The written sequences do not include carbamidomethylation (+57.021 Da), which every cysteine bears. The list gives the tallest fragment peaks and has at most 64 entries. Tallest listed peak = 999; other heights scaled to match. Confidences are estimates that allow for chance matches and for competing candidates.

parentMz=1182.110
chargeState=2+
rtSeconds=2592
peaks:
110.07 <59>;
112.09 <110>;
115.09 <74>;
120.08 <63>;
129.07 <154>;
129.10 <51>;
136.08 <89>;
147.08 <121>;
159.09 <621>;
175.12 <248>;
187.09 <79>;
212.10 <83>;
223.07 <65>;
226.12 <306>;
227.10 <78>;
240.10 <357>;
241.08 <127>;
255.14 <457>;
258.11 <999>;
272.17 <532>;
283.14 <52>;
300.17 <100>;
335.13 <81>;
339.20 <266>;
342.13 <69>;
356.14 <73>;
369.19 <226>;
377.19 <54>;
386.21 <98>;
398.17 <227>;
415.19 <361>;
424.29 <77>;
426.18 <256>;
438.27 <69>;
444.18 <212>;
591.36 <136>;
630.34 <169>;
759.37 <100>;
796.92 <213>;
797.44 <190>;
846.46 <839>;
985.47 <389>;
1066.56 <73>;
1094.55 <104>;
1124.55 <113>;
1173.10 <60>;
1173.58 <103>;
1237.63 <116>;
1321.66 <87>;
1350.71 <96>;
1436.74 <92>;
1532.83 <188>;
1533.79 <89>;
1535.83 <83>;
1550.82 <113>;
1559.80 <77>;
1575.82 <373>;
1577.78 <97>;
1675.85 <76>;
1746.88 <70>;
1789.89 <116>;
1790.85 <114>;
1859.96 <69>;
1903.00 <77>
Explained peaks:
- 175.12: y1+
- 272.17: y2+
- 386.21: y3+
- 630.34: y5+
- 759.37: y6+
- 985.47: y8+
- 796.92: y13++
- 846.46: y14++
- 258.11: b2+
- 444.18: b3+
- 255.14: y2-NH3+
- 369.19: y3-NH3+
- 1124.55: y9-NH3+
- 1237.63: y10-NH3+
- 1350.71: y11-NH3+
- 1575.82: y13-NH3+
- 1903.00: y16-NH3+
- 240.10: b2-H2O+
- 241.08: b2-NH3+
- 426.18: b3-H2O+
- 1173.10: precursor-H2O++
- 1173.58: precursor-NH3++
- 212.10: internal-NP
- 226.12: internal-PQ
- 227.10: internal-PE
- 300.17: internal-WL
- 339.20: internal-PQL
- 356.14: internal-PEE
- 415.19: internal-WLD
- 438.27: internal-VPQL
- 112.09: R-NH3 immonium
- 159.09: W immonium
Candidate: EQWLDVPQLIRPEEMINPR (very strong, 99%)
Modified residues: none | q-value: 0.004 | Neutral mass: 2362.205 Da

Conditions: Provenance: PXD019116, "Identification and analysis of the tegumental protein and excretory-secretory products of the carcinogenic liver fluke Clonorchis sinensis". The study's record names Rattus norvegicus and Clonorchis sinensis. Proteome characterisation of adult Clonorchis sinensis liver flukes, a carcinogenic parasite, to find excretory-secretory products, tegument proteins and outer surface proteins. Three fractions were each analysed once: 6-h culture supernatant, sequentially extracted tegument, and surface-biotinylated proteins purified by streptavidin. Recorded for this sample: time: adult stage. Peptides were produced with trypsin as the protease. Instrument | LTQ Orbitrap Elite.